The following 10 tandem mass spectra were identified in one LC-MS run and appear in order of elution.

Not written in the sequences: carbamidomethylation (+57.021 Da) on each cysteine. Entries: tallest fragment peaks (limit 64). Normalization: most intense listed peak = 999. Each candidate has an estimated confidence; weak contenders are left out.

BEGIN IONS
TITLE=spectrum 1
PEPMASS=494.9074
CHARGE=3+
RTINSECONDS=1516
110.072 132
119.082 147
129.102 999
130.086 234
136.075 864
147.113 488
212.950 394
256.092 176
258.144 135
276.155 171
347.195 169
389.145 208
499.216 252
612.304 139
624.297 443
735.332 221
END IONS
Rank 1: DKDGTITQGGYAEK, probability 90%
Explained peaks: y1 +K at 147.113, y2 +E at 276.155, y3 +A at 347.195, y6 +GGY at 624.297, y1-H2O at 129.102, y1-NH3 at 130.086, y2-H2O at 258.144, y7-NH3 at 735.332, b5-H2O at 499.216, b6-H2O at 612.304, Y immonium at 136.075

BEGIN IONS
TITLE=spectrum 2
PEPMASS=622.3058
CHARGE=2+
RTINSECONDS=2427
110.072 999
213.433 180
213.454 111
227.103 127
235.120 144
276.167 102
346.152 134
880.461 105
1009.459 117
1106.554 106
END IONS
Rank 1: HPELSFQETR, probability 90%
Explained peaks: y2 +TR at 276.167, y7 at 880.461, y9 +PE at 1106.554, b2 +HP at 235.120, b3-H2O at 346.152, internal-PE at 227.103, H immonium at 110.072

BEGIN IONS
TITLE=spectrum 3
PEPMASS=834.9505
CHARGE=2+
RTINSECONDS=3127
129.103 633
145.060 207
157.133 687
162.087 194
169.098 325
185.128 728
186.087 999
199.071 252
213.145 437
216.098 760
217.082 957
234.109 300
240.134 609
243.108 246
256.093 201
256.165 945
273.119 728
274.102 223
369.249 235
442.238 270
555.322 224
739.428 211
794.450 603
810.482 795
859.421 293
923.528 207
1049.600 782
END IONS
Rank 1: LAALKGGQAPAAIESGQS, probability 90%
Explained peaks: y2 +QS at 234.109, y9 at 859.421, b2 +LA at 185.128, b3 +A at 256.165, b4 +L at 369.249, b9 at 810.482, b12 +PAA at 1049.600, y2-H2O at 216.098, y2-NH3 at 217.082, y3-H2O at 273.119, y3-NH3 at 274.102, a2 at 157.133, internal-SG at 145.060, internal-AP at 169.098, internal-GQ at 186.087, internal-APA at 240.134, internal-GGQ at 243.108

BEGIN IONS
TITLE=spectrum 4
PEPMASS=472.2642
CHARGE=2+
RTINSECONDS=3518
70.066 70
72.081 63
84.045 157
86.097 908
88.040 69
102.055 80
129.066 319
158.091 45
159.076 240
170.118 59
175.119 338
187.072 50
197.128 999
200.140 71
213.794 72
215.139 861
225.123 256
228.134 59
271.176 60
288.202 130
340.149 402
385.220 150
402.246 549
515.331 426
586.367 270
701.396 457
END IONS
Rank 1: EIDAINLR, probability 99%
Explained peaks: y1 +R at 175.119, y2 +L at 288.202, y3 +N at 402.246, y4 +I at 515.331, y5 +A at 586.367, y6 +D at 701.396, y1-NH3 at 158.091, y2-NH3 at 271.176, y3-NH3 at 385.220, b2-H2O at 225.123, b3-H2O at 340.149, a1 at 102.055, a2 at 215.139, internal-DA-CO at 159.076, internal-DA at 187.072, internal-IN-CO at 200.140, internal-IN at 228.134, E-H2O immonium at 84.045, L/I immonium at 86.097, D immonium at 88.040

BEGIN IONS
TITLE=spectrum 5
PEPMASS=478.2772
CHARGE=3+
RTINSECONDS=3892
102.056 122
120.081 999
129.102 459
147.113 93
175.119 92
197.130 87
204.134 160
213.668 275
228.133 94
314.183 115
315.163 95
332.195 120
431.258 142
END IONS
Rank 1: KLQIEFSGVVQGK, probability 90%
Explained peaks: y1 +K at 147.113, y2 +G at 204.134, y3 +Q at 332.195, y4 +V at 431.258, y1-H2O at 129.102, y3-H2O at 314.183, y3-NH3 at 315.163, internal-VQ at 228.133, E immonium at 102.056, F immonium at 120.081

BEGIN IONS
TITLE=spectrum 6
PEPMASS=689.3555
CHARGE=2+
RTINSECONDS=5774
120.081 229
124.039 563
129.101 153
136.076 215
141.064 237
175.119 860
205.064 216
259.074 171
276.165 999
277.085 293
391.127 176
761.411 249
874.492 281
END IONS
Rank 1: M(+15.99)ENILTVIGDTR, probability 99%
Explained peaks: y1 +R at 175.119, y2 +T at 276.165, y7 at 761.411, y8 +L at 874.492, b2 +M(+15.99)E at 277.085, b3 +N at 391.127, b2-H2O at 259.074

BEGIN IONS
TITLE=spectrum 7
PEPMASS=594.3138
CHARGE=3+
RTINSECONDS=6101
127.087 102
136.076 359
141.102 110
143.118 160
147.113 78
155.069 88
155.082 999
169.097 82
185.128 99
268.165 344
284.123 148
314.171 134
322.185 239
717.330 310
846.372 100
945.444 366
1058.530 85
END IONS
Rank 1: AAPGILAEIVEHEEFR, probability 90%
Explained peaks: y2 +FR at 322.185, y5 +HEE at 717.330, y6 +E at 846.372, y7 +V at 945.444, y8 +I at 1058.530, internal-PGI at 268.165, internal-LAE at 314.171

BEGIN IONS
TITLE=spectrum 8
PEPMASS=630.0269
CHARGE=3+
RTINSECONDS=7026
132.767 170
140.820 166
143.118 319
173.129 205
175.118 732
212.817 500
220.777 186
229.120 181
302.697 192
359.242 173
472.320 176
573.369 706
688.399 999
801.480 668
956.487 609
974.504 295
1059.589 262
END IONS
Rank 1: GIGRPSTFASIIDTIIAR, probability 90%
Explained peaks: y1 +R at 175.118, y3 +IA at 359.242, y4 +I at 472.320, y5 +T at 573.369, y6 +D at 688.399, y7 +I at 801.480, b10 at 974.504, b10-H2O at 956.487, a2 at 143.118, internal-ID at 229.120

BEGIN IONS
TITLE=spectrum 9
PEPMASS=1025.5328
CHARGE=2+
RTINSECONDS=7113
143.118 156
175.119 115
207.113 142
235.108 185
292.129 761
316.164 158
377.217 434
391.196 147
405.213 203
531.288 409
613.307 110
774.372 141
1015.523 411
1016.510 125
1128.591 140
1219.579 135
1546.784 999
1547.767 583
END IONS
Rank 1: AYGIVPSSFLGALGADAGVER, probability 90%
Explained peaks: y1 +R at 175.119, y5 at 531.288, y8 +GAD at 774.372, y11 +GAL at 1015.523, y12 +L at 1128.591, y16 at 1546.784, b2 +AY at 235.108, b3 +G at 292.129, b4 +I at 405.213, a2 at 207.113, a4 at 377.217

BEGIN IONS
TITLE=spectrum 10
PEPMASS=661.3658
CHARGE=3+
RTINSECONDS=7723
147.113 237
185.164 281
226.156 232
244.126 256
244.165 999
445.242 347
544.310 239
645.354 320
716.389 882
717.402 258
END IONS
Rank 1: SGVDPSLIDAVLVATVSNPK, probability 90%
Explained peaks: y1 +K at 147.113, y2 +P at 244.165, y4 +SN at 445.242, y5 +V at 544.310, y6 +T at 645.354, y7 +A at 716.389, b3 +SGV at 244.126, y2-H2O at 226.156

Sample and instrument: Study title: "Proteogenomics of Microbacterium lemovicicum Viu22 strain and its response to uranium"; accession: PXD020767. The material is from Microbacterium sp. LEw-1055. The sample: strain: Viu22. For digestion, trypsin was used. MS/MS acquired on Q Exactive HF.